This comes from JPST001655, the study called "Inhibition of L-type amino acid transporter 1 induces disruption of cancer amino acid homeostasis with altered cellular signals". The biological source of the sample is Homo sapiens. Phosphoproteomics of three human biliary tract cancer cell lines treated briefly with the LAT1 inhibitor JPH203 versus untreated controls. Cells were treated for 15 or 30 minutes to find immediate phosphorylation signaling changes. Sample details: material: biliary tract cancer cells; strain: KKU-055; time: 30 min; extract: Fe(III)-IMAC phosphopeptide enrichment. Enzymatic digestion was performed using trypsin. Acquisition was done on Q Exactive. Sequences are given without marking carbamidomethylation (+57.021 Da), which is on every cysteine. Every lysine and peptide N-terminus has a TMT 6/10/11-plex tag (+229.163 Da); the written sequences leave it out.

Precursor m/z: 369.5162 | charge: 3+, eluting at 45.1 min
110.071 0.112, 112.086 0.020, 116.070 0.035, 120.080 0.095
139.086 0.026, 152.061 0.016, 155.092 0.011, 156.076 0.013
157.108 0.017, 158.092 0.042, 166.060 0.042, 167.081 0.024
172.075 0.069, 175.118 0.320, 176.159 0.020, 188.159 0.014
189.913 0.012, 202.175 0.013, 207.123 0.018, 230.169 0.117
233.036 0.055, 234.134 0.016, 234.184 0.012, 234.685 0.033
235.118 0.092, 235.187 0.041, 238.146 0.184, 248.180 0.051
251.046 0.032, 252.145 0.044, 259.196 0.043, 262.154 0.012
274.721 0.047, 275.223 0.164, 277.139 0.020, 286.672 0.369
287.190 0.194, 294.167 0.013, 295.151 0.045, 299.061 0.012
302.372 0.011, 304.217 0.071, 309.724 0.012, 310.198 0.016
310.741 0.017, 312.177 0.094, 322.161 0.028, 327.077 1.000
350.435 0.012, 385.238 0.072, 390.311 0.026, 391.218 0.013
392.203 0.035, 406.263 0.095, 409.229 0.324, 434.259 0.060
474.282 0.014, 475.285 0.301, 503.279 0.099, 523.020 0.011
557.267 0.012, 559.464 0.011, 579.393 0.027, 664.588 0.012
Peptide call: GFS(+79.97)PPHR
Match confidence: confident
Alternatives: none
Elemental formula: C44[13C]4H73N13[15N]O14P; Precursor mass error: -0.5 ppm; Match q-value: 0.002; Protein: Serine/threonine-protein phosphatase 2B catalytic subunit beta isoform (PPP3CB, P16298); Organism: Homo sapiens; Stretches of unproven order: S3-P4
Ions assigned: 175.12 y1; 312.18 y2; 409.23 y3; 287.19 b1; 434.26 b2; 157.11 y1-18; 158.09 y1-17; 294.17 y2-18; 295.15 y2-17; 391.22 y3-18; 392.20 y3-17; 503.28 b3-98; 259.20 a1; 406.26 a2; 110.07 imm. H; 112.09 imm. R-17; 120.08 imm. F; 230.17 cleaved tag